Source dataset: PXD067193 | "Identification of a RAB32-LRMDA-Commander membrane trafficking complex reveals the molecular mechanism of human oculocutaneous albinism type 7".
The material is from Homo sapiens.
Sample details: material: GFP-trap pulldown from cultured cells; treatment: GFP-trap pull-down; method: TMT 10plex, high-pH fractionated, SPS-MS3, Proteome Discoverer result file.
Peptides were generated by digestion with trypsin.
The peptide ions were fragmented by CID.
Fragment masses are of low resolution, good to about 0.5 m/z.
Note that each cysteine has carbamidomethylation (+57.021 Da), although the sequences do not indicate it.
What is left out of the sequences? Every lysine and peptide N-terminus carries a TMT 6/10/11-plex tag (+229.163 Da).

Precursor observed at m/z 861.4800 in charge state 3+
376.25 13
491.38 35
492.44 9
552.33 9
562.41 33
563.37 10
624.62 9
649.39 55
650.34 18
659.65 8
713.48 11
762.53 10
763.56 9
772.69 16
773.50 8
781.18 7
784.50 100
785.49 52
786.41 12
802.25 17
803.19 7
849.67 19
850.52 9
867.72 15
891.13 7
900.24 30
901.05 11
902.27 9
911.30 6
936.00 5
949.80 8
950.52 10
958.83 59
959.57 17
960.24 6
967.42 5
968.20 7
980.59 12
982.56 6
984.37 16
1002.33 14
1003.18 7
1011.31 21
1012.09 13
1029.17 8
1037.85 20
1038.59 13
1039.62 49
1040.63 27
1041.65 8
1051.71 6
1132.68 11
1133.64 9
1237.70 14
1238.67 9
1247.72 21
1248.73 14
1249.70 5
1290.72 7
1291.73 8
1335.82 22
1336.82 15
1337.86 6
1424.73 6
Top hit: LEVAAAPGTPAQPVAMSLSADK - 99%
Mods: only the fixed ones | Chemical formula: C108[13C]8H194N26[15N]2O35S | Monoisotopic mass: 2581.4191 Da | Bonds covered: 12 of 21 | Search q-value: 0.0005 | From protein: COMM domain-containing protein 4 (COMMD4, Q9H0A8) | Species: Homo sapiens | Order not shown by the fragments: L1-A5, P7-T9, P10-Q12, P13-V14
Explained peaks:
* 376.25 = y1
* 491.38 = y2
* 492.44 = y2 isotope
* 562.41 = y3
* 563.37 = y3 isotope
* 624.62 = y10++
* 649.39 = y4
* 650.34 = y4 isotope
* 713.48 = b5
* 762.53 = y5
* 772.69 = y13++
* 784.50 = b6
* 785.49 = b6 isotope
* 802.25 = b15++
* 867.72 = b16++
* 891.13 = y16-H2O++
* 900.24 = y16++
* 911.30 = b17++
* 936.00 = y17++
* 958.83 = b18-H2O++
* 967.42 = b18++
* 980.59 = y7
* 1011.31 = b19++
* 1039.62 = b9
* 1040.63 = b9 isotope
* 1051.71 = y8
* 1132.68 = y9-H2O
* 1247.72 = y10
* 1248.73 = y10 isotope
* 1335.82 = b12
* 1336.82 = b12 isotope